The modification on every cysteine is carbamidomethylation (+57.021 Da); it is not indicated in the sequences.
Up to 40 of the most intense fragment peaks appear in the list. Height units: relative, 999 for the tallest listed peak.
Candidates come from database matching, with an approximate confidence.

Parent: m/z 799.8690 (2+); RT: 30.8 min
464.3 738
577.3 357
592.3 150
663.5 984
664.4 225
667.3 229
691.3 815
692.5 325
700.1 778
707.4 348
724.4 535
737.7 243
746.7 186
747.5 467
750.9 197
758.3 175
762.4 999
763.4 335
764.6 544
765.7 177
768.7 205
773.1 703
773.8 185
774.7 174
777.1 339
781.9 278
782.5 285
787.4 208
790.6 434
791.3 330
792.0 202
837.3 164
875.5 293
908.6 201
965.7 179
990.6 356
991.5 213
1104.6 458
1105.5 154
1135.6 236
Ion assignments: 464.3: y3; 577.3: y4; 592.3: b5-NH3; 691.3: y5; 692.5: y5 M+1; 700.1: y11^2; 707.4: b6-NH3; 724.4: b6; 762.4: y6; 763.4: y6 M+1; 791.3: precursor-H2O^2; 875.5: y7; 908.6: b8; 990.6: y8; 991.5: y8 M+1; 1104.6: y9; 1105.5: y9 M+1; 1135.6: b10
Sequence: ISYMNDIANLCER, probability 0.99
Modified residues: only the fixed ones
Formula: C66H107N19O23S2
Calculated monoisotopic mass: 1597.7229 Da
Precursor mass error: +0.4 ppm
Explained intensity: 53%
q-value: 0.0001
Protein: UDP-glucose 6-dehydrogenase (B2M23_18690, A0AAC9W4R6)
Residues: 216-228
Neutral mass: 1597.723 Da

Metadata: Organism: Eubacterium limosum. Conditions of this sample: strain: ATCC 8486; genome: CP019962.1; material: cells; treatment: gamma-butyrobetaine as growth substrate; dose: 50 mM; medium: defined anaerobic low salt medium. enzyme=trypsin. Tandem mass spectra were obtained on Orbitrap Fusion. Fragment tolerance: 0.5 m/z.